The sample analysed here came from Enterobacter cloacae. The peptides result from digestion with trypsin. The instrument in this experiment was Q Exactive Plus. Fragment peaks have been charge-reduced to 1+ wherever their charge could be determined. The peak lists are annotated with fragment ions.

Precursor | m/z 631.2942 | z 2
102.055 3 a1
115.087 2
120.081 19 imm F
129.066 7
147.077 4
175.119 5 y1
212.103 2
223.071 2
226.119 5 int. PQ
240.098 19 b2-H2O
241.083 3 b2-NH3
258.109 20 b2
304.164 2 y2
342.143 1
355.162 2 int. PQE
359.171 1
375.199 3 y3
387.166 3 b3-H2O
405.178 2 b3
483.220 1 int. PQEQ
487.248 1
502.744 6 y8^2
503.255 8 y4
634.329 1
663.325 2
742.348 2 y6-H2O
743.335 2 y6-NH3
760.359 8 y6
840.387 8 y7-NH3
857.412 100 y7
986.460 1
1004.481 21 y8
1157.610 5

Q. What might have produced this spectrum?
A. EQFPQEQAER
Estimated confidence: confident

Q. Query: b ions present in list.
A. b2 and b3.

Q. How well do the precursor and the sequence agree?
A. The error is +0.3 ppm relative to the theoretical m/z of 631.2940.